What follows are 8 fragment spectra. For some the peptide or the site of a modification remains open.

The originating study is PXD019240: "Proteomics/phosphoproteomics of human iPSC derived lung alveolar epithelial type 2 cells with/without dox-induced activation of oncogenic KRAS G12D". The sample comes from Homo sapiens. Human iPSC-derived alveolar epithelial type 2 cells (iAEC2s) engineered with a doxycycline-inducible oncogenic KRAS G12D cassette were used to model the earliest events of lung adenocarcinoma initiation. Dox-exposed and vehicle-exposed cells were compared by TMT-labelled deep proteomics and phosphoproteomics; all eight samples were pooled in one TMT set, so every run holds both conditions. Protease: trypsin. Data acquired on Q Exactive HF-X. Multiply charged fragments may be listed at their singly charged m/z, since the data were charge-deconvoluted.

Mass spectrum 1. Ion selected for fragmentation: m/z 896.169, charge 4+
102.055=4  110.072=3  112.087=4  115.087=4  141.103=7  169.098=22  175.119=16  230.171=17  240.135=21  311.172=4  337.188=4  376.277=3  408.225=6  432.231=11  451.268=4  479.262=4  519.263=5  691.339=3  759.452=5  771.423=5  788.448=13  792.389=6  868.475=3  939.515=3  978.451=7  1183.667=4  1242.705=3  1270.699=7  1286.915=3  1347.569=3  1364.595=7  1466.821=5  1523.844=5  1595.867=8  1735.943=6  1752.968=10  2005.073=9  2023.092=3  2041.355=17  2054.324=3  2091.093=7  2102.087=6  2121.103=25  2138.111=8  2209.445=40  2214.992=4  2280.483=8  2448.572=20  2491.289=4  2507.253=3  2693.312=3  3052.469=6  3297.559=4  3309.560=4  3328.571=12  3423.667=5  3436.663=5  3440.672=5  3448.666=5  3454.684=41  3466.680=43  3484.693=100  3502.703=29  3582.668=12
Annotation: 175.119 y1 +R; 691.339 y6; 792.389 y7 +T; 978.451 y9 +GE; 1364.595 y12 +QEE; 432.231 b2 +(tmt)-SD; 519.263 b3 +S; 788.448 b5 +IR; 1183.667 b9; 1270.699 b10 +S; 1466.821 b12 +PV; 1595.867 b13 +E; 1347.569 y12-NH3; 3052.469 y28-H3PO4; 771.423 b5-NH3; 868.475 b6-NH3; 939.515 b7-NH3; 2005.073 b17-H3PO4; 3309.560 b29-H3PO4; 1242.705 a10; 102.055 imm. E; 112.087 imm. R-NH3; 230.171 intact tag
Putative peptide: (tmt)-SDSIRPALNSPVERPSS(ph)DQEEGETSAQTER
Match confidence: 45%
Close rivals: (tmt)-SDSIRPALNSPVERPS(ph)SDQEEGETSAQTER (prob. 45%)
Same sequence; the site is what is uncertain.
Measured neutral mass: 3580.647 Da

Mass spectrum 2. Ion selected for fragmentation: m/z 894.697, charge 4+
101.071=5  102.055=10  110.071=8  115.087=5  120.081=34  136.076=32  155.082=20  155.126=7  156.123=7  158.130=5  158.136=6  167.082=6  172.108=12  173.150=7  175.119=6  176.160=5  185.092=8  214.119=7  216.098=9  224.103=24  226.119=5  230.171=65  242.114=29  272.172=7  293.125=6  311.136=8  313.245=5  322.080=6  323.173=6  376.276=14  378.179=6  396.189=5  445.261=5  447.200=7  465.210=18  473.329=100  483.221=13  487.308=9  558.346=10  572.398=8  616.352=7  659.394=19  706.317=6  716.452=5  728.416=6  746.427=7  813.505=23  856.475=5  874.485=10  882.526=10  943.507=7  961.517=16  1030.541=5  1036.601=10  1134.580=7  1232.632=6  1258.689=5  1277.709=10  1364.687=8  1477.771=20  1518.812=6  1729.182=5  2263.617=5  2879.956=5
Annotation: 376.276 y1 +K(tmt); 473.329 y2 +P; 572.398 y3 +V; 716.452 y5 +GS; 813.505 y6 +P; 1134.580 y9 +PGS(ph); 445.261 b2 +(tmt)-TN; 558.346 b3 +L; 659.394 b4 +T; 746.427 b5 +S; 874.485 b6 +Q; 961.517 b7 +S; 1364.687 b11; 1477.771 b12 +L; 882.526 y7-H3PO4; 1036.601 y9-H3PO4; 1277.709 y12-H3PO4; 1518.812 y15-H3PO4; 728.416 b5-H2O; 856.475 b6-H2O; 943.507 b7-H2O; 1030.541 b8-H2O; 1232.632 b10-H2O; 155.082 int(PG); 167.082 int(SP-H2O); 185.092 int(SP); 216.098 int(SQ); 224.103 int(PGS-H2O); 242.114 int(PGS); 322.080 int(PGS(ph)); 396.189 int(PGSPG); 483.221 int(PGSPGS); 101.071 imm. Q; 230.171 intact tag
Putative peptide: (tmt)-TNLTSQSSTTNLPGSPGSPGSPGSPGS(ph)PGSVPK(tmt)
Match confidence: 98%
Close rivals: none
Theoretical neutral mass: 3574.7558 Da; Intensity explained: 66%; Cleavages seen: 14 of 32; Measured neutral mass: 3574.759 Da

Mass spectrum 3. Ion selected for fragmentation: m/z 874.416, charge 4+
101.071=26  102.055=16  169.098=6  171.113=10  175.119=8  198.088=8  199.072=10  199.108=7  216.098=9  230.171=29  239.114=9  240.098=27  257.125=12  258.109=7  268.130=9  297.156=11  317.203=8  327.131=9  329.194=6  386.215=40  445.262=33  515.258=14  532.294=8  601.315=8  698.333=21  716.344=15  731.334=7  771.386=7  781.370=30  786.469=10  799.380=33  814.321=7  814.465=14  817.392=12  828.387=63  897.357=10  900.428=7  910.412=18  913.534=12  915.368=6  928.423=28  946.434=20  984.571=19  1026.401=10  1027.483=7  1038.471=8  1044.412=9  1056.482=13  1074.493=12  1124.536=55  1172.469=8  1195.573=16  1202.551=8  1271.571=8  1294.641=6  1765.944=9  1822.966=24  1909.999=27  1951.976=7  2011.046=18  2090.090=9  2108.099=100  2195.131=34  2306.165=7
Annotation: 175.119 y1 +R; 329.194 y3 +PG; 386.215 y4 +G; 515.258 y5 +E; 731.334 y7 +SE; 828.387 y8 +P; 1027.483 y10 +AQ; 1124.536 y11 +P; 1195.573 y12 +A; 1294.641 y13 +V; 1765.944 y16 +GGK(tmt); 1822.966 y17 +G; 1909.999 y18 +S; 2011.046 y19 +T; 2108.099 y20 +P; 2195.131 y21 +S; 317.203 b1 +(tmt)-S; 445.262 b2 +Q; 532.294 b3 +S; 814.321 b5 +S(ph)D; 915.368 b6 +T; 1044.412 b7 +E; 1172.469 b8 +Q; 2090.090 y20-H2O; 2306.165 y22-NH3; 601.315 b4-H3PO4; 716.344 b5-H3PO4; 817.392 b6-H3PO4; 897.357 b6-H2O; 946.434 b7-H3PO4; 1026.401 b7-H2O; 1074.493 b8-H3PO4; 1202.551 b9-H3PO4; 169.098 int(AP); 171.113 int(VA); 198.088 int(QS-H2O); 199.108 int(PT); 216.098 int(QS); 240.098 int(EQ-H2O); 257.125 int(QQ); 258.109 int(EQ); 297.156 int(PAQ); 101.071 imm. Q; 102.055 imm. E; 230.171 intact tag
Putative peptide: (tmt)-SQSS(ph)DTEQQSPTSGGGK(tmt)VAPAQPSEEGPGR
Match confidence: 90%
Close rivals: (tmt)-SQS(ph)SDTEQQSPTSGGGK(tmt)VAPAQPSEEGPGR (prob. 5%)
Same sequence; the site is what is uncertain.
Theoretical neutral mass: 3493.6364 Da; Intensity explained: 74%; Cleavages seen: 23 of 29; Measured neutral mass: 3493.635 Da

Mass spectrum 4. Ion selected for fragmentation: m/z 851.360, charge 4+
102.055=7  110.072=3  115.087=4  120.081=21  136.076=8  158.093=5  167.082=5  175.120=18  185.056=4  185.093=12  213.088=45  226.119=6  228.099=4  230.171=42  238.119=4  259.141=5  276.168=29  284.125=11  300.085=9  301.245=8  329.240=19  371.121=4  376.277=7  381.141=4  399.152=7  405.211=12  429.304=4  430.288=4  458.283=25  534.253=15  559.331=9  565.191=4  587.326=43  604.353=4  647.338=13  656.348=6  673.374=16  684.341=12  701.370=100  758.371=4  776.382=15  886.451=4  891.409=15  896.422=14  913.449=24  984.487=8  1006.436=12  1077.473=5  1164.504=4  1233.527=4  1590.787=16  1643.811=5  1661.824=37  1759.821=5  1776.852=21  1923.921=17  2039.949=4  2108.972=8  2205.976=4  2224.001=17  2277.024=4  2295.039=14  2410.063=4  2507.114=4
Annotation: 175.120 y1 +R; 276.168 y2 +T; 405.211 y3 +E; 534.253 y4 +E; 647.338 y5 +I; 776.382 y6 +E; 891.409 y7 +D; 1006.436 y8 +D; 1077.473 y9 +A; 1164.504 y10 +S; 329.240 b1 +(tmt)-V; 458.283 b2 +E; 587.326 b3 +E; 701.370 b4 +N; 913.449 b6 +PD; 984.487 b7 +A; 158.093 y1-NH3; 259.141 y2-NH3; 758.371 y6-H2O; 1233.527 y11-H3PO4; 1590.787 y12-H3PO4; 1661.824 y13-H3PO4; 1776.852 y14-H3PO4; 1923.921 y15-H3PO4; 684.341 b4-NH3; 896.422 b6-NH3; 301.245 a1; 430.288 a2; 559.331 a3; 673.374 a4; 185.093 int(PD-CO); 213.088 int(PD); 284.125 int(PDA); 399.152 int(PDAD); 429.304 int(AK(tmt)); 102.055 imm. E; 120.081 imm. F; 230.171 intact tag
Putative peptide: (tmt)-VEENPDADS(ph)DFDAK(tmt)S(ph)SADDEIEETR
Match confidence: 90%
Close rivals: (tmt)-VEENPDADS(ph)DFDAK(tmt)SS(ph)ADDEIEETR (prob. 5%)
Same sequence; the site is what is uncertain.
Theoretical neutral mass: 3401.4115 Da; Intensity explained: 82%; Cleavages seen: 16 of 24; Measured neutral mass: 3401.411 Da

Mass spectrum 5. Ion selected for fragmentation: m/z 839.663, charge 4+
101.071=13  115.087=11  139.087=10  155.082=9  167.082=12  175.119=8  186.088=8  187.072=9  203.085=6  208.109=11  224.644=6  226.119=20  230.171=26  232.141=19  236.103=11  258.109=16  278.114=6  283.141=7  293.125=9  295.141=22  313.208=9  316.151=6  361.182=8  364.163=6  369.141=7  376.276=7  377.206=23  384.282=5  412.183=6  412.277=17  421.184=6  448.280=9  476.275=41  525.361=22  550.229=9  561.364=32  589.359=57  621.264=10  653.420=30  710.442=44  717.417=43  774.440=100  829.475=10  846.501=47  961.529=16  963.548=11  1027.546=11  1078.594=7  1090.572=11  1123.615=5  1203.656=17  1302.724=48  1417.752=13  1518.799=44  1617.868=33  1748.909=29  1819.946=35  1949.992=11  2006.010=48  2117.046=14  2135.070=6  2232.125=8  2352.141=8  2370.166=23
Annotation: 175.119 y1 +R; 232.141 y2 +G; 361.182 y3 +E; 846.501 y5 +QK(tmt); 961.529 y6 +D; 1090.572 y7 +E; 1203.656 y8 +L; 1302.724 y9 +V; 1417.752 y10 +D; 1518.799 y11 +T; 1617.868 y12 +V; 1748.909 y13 +M; 1819.946 y14 +A; 2006.010 y16 +GE; 377.206 b1 +(tmt)-M(ox); 476.275 b2 +V; 589.359 b3 +I; 717.417 b4 +Q; 774.440 b5 +G; 829.475 y5-NH3; 2117.046 y17-NH3; 412.277 b2-CH4SO; 525.361 b3-CH4SO; 653.420 b4-CH4SO; 710.442 b5-CH4SO; 1027.546 b8-H3PO4; 448.280 a2; 561.364 a3; 155.082 int(GP); 186.088 int(QG); 187.072 int(GE); 203.085 int(AM); 226.119 int(PQ); 258.109 int(GEA); 283.141 int(QGP); 316.151 int(VTD); 412.183 int(PQGE); 101.071 imm. Q; 230.171 intact tag
Putative peptide: (tmt)-M(ox)VIQGPSS(ph)PQGEAMVTDVLEDQK(tmt)EGR
Match confidence: 75%
Close rivals: (tmt)-M(ox)VIQGPS(ph)SPQGEAMVTDVLEDQK(tmt)EGR (prob. 20%)
Same sequence; the site is what is uncertain.
Measured neutral mass: 3354.623 Da

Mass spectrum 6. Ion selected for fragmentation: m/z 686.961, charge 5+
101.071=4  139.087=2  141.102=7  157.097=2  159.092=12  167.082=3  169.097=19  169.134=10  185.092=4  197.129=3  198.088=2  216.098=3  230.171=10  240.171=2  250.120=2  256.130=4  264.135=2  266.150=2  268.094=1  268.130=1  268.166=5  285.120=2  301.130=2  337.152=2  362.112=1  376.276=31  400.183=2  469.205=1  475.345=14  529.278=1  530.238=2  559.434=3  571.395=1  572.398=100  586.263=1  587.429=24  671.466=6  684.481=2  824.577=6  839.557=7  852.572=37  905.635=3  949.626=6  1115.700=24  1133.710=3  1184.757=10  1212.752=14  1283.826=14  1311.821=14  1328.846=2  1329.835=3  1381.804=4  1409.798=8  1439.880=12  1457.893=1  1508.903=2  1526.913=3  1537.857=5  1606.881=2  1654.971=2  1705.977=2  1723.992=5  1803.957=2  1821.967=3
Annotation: 376.276 y1 +K(tmt); 475.345 y2 +V; 572.398 y3 +P; 671.466 y4 +V; 839.557 y6 +PA; 587.429 b1 +(tmt)-K(tmt); 684.481 b2 +P; 852.572 b4 +PA; 949.626 b5 +P; 1409.798 b9; 1537.857 b10 +Q; 1115.700 b7-H3PO4; 1212.752 b8-H3PO4; 1311.821 b9-H3PO4; 1439.880 b10-H3PO4; 1526.913 b11-H3PO4; 1606.881 b11-H2O; 1654.971 b12-H3PO4; 1821.967 b13-H3PO4; 559.434 a1; 824.577 a4; 1381.804 a9; 141.102 int(PA-CO); 157.097 int(PS-CO); 167.082 int(PS-H2O); 169.097 int(PA); 169.134 int(PV-CO); 185.092 int(PS); 197.129 int(PV); 198.088 int(QS-H2O); 216.098 int(QS); 256.130 int(SPA); 266.150 int(PPA); 268.166 int(PAV); 301.130 int(NW); 362.112 int(PPS(ph)); 400.183 int(PSTN); 586.263 int(PSTNW); 101.071 imm. Q; 159.092 imm. W; 230.171 intact tag
Putative peptide: (tmt)-K(tmt)PPAPPS(ph)PVQSQS(ph)PSTNWSPAVPVK(tmt)
Match confidence: 55%
Close rivals: (tmt)-K(tmt)PPAPPS(ph)PVQSQSPSTNWS(ph)PAVPVK(tmt) (prob. 15%); (tmt)-K(tmt)PPAPPSPVQS(ph)QS(ph)PSTNWSPAVPVK(tmt) (prob. 10%)
Same sequence; the site is what is uncertain.
Measured neutral mass: 3429.769 Da

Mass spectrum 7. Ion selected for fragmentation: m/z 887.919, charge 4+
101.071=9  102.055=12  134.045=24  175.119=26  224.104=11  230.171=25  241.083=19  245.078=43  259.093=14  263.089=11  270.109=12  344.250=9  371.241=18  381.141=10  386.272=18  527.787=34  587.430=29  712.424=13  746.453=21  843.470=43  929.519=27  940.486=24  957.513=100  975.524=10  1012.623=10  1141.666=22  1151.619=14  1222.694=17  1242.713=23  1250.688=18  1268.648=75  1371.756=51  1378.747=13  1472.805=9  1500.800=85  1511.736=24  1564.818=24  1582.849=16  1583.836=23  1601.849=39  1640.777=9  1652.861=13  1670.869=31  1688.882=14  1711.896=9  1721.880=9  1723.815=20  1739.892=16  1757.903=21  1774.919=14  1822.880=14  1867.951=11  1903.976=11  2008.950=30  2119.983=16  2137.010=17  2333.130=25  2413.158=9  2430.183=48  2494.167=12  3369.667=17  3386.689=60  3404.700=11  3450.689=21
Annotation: 175.119 y1 +R; 371.241 y3 +PV; 712.424 y6 +QGR; 1268.648 y12; 1511.736 y15 +GAD; 1640.777 y16 +E; 2494.167 y24; 386.272 b1 +(tmt)-R; 1723.815 y17-CH4SO; 1822.880 y18-CH4SO; 2008.950 y20-CH4SO; 2137.010 y21-CH4SO; 2333.130 y23-CH4SO; 2430.183 y24-CH4SO; 843.470 b5-H3PO4; 957.513 b6-H3PO4; 527.787 b7-H3PO4 2+; 1151.619 b8-H3PO4; 1250.688 b9-H3PO4; 1378.747 b10-H3PO4; 1564.818 b12-H3PO4; 101.071 imm. Q; 102.055 imm. E; 230.171 intact tag
Putative peptide: (tmt)-RPQYS(ph)NPPVQGEVM(ox)EGADNQGAGEQGRPVR
Match confidence: 90%
Close rivals: none
Theoretical neutral mass: 3547.6466 Da; Intensity explained: 43%; Cleavages seen: 8 of 29; Measured neutral mass: 3547.647 Da

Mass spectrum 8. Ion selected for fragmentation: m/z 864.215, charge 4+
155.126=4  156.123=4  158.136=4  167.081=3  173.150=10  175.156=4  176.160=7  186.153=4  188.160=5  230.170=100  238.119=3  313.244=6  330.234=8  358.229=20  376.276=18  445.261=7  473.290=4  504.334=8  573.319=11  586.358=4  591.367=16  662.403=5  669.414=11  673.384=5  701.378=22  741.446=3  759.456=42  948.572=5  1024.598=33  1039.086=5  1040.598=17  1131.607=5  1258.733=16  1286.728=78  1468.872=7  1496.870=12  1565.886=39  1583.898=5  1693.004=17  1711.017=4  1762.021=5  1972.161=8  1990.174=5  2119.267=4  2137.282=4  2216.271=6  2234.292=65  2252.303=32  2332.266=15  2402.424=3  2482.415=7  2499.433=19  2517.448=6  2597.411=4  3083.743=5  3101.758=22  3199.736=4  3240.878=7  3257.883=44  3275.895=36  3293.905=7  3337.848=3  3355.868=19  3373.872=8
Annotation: 376.276 y1 +K(tmt); 504.334 y2 +Q; 591.367 y3 +S; 662.403 y4 +A; 759.456 y5 +P; 358.229 b1 +(tmt)-Q; 445.261 b2 +S; 573.319 b3 +Q; 701.378 b4 +Q; 1286.728 b7 +PMK(tmt); 1496.870 b9 +PI; 2332.266 b14; 741.446 y5-H2O; 1024.598 y8-H3PO4; 1693.004 y12-H3PO4; 1565.886 b10-H3PO4; 1762.021 b12-H3PO4; 2119.267 b13-H3PO4; 2234.292 b14-H3PO4; 2597.411 b17-H3PO4; 330.234 a1; 673.384 a4; 1258.733 a7; 1468.872 a9; 473.290 int(K(tmt)D); 586.358 int(PMK(tmt)); 669.414 int(PVK(tmt)D); 230.170 intact tag
Putative peptide: (tmt)-QSQQPMK(tmt)PIS(ph)PVK(tmt)DPVS(ph)PASQK(tmt)
Match confidence: 99%
Close rivals: none
Theoretical neutral mass: 3452.8315 Da; Intensity explained: 63%; Cleavages seen: 12 of 21; Measured neutral mass: 3452.831 Da